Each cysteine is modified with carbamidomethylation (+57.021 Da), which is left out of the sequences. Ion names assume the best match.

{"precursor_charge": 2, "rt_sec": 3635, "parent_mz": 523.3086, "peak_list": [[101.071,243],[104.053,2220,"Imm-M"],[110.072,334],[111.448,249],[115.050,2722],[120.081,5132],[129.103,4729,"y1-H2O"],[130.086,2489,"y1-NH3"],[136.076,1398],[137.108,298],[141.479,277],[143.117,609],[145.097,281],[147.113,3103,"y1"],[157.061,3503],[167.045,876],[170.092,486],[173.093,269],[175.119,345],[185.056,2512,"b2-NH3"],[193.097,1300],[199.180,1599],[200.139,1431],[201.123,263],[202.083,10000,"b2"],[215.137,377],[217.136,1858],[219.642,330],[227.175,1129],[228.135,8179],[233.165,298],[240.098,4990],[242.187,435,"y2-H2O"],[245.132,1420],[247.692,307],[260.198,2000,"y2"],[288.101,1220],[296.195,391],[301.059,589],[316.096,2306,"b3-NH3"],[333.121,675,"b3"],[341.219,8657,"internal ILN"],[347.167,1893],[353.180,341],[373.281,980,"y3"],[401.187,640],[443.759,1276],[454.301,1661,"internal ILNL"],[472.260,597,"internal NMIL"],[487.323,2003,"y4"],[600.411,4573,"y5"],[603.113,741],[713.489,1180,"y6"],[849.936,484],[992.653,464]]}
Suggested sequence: SNMILNLIK, 0.99
PTMs: none
Chemical formula: C46H84N12O13S
Theoretical neutral mass: 1044.6002 Da
Error: +2.4 ppm
Backbone bonds with an ion: 7 of 8
Protein: Substrate-binding domain-containing protein (FUT82_05760, A0A0B7GZW5)
Position in protein: 244-252
Measured neutral mass: 1044.603 Da
Stretches of unproven order: S1-N2

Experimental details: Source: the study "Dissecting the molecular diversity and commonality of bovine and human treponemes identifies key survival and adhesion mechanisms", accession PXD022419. Experimental condition: material: cell pellet. Digestion was done with trypsin. For these measurements the instrument was Q Exactive.